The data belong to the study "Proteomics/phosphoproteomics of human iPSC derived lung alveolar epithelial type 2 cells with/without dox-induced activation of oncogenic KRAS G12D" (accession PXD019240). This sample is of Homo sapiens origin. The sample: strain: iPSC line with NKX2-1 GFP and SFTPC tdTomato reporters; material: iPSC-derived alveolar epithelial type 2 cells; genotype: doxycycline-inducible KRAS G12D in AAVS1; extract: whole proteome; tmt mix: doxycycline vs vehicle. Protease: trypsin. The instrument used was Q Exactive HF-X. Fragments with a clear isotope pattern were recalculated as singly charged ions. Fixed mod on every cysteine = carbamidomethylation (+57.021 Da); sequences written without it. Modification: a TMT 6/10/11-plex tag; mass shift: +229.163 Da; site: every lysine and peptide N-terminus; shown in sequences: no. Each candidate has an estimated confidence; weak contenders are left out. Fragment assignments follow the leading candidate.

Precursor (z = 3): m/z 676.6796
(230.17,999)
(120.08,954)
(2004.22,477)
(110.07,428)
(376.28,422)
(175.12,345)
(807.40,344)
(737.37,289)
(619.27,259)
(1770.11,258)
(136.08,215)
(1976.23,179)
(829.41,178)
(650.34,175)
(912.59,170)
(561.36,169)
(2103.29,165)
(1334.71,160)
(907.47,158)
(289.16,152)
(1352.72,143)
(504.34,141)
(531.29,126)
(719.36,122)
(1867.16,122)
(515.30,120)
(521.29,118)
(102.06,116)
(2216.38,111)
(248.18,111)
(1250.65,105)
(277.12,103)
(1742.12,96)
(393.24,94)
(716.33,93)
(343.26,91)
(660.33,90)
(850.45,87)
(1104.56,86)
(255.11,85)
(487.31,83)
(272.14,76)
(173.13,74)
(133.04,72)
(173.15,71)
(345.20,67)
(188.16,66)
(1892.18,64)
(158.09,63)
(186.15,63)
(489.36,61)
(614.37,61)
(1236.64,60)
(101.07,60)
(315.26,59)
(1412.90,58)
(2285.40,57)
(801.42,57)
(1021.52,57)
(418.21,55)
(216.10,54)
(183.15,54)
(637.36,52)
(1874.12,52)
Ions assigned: {"230.17": "intact tag", "120.08": "imm(F)", "175.12": "y1", "807.40": "y6", "737.37": "b4", "136.08": "imm(Y)", "650.34": "b3", "907.47": "b6", "289.16": "y2", "531.29": "y4", "719.36": "b4-H2O", "521.29": "b2", "102.06": "imm(E)", "393.24": "b1", "660.33": "y5", "850.45": "b5", "1104.56": "b8-H2O", "272.14": "y2-NH3", "158.09": "y1-NH3", "101.07": "imm(Q)", "1021.52": "b7", "418.21": "y3"}
Rank 1: YQESLGNTVFELENR
Conf.: 99%
Mods: only the fixed ones; Chemical formula: C86[13C]4H139N22[15N]O30; Calculated mass: 2027.0163 Da; Intensity explained: 47%; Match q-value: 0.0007; Source protein: E3 ubiquitin-protein ligase Praja-2 (PJA2, O43164); Position in protein: 193-207; Taxon: Homo sapiens